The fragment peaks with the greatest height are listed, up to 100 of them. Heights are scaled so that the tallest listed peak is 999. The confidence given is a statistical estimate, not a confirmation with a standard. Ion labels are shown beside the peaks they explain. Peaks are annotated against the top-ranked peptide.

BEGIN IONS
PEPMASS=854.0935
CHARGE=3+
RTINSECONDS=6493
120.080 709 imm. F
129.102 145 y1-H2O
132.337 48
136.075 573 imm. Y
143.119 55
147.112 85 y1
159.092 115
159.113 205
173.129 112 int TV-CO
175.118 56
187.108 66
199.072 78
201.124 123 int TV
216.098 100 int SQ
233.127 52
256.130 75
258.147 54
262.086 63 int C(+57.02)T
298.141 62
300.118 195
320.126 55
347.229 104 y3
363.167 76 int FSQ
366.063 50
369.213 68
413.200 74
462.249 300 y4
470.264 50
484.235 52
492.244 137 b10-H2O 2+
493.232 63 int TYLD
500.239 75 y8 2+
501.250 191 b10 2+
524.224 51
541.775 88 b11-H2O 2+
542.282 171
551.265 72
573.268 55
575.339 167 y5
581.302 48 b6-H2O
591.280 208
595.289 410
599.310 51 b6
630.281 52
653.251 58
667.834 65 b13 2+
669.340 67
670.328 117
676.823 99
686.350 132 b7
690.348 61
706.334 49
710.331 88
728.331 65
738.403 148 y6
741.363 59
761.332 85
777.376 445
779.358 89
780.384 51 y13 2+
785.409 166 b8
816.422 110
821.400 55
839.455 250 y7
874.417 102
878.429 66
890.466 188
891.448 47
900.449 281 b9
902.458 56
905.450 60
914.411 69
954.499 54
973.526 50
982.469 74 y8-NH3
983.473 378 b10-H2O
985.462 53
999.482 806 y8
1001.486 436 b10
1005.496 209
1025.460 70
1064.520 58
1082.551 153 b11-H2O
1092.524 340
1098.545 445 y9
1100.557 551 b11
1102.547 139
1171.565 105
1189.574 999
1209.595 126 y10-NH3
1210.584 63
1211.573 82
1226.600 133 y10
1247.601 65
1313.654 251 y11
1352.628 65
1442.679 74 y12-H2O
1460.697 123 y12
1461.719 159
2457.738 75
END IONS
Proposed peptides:
- KVNAEGSVDTVFSQVC(+57.02)TYLDSLK (confidence 99%)
Chemical formula: C111H178N28O39S
Calculated monoisotopic mass: 2559.2527 Da
Explained intensity: 53%
Cleavages seen: 16 of 22
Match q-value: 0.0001
Observed mass: 2559.259 Da
Order not fixed by the main ion series: K1-G6, S21-L22
Likely also present: SVSLTC(+57.02)MINGFYPSDISVEWEK/3 at m/z 854.74, with 187.108 [b2] | 591.280 [y4] | 690.348 [y5] | 777.376 [y6] | 890.466 [y7] | 1092.524 [y9] | 1189.574 [y10] | 1352.628 [y11]

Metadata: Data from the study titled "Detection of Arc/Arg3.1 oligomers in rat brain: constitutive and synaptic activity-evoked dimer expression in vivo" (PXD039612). The sample was obtained from Rattus norvegicus. Cleaved with trypsin. Fragmentation: HCD; instrument: Orbitrap Exploris 480.